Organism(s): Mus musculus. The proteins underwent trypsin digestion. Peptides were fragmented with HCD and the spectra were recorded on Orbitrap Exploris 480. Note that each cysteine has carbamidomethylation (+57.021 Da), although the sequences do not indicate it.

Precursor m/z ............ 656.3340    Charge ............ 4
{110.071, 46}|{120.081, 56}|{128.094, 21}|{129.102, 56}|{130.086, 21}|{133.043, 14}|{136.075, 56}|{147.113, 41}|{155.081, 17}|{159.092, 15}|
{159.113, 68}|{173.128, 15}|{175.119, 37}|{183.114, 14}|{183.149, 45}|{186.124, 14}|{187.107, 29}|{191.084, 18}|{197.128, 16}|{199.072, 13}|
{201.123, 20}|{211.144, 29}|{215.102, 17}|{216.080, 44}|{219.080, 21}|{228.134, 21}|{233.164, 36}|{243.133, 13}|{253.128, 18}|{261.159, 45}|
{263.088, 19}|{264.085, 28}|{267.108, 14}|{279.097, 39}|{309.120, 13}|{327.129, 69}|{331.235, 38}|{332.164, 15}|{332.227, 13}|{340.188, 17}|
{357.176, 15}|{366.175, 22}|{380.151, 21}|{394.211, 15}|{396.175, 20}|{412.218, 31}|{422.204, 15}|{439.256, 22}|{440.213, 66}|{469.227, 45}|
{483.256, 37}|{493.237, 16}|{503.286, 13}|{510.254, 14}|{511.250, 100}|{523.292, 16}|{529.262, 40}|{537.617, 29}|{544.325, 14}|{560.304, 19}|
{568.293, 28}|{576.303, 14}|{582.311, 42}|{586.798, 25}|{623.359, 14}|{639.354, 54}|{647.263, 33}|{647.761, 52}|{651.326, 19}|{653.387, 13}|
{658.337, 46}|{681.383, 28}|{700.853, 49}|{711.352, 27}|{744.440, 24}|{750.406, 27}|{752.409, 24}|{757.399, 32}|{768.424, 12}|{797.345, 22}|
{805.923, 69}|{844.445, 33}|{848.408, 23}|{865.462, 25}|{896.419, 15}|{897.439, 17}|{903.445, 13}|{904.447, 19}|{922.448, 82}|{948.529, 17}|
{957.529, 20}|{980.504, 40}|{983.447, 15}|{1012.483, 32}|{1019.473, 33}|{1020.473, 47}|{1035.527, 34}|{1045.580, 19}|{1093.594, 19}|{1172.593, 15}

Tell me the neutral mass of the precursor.
Using (m/z − 1.00728) × 4, the mass is 2621.307 Da.

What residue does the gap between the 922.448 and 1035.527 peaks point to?
Subtraction gives 113.079, which matches the residue mass of leucine or isoleucine (L/I) (113.084).

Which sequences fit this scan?
VPLEELSEDPIVEHLGSSTEEGKK 0.99

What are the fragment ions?
110.071 → imm. H
129.102 → y1-18
130.086 → y1-17
147.113 → y1
197.128 → b2
332.227 → y3
340.188 → int PLE
366.175 → int VEH
439.256 → b4
469.227 → int PLEE
537.617 → y15(3+)
568.293 → b5
582.311 → int PLEEL
586.798 → y11(2+)
651.326 → y12(2+)
653.387 → a6
681.383 → b6
700.853 → y13(2+)
750.406 → b7-18
757.399 → y14(2+)
768.424 → b7
805.923 → y15(2+)
848.408 → y8-17
904.447 → y9-18
922.448 → y9
1012.483 → b9
1035.527 → y10
1172.593 → y11

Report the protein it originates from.
tRNA (guanine-N(7)-)-methyltransferase (Mettl1, Q9Z120), residues 214 to 237.

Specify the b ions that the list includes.
b2, b4, b5, b6, b7 and b9.

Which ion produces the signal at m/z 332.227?
m/z 332.227, ion y3, the last 3 residues (GKK), charge 1+.

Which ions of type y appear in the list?
y1, y3, y9, y10, y11, y12, y13, y14 and y15.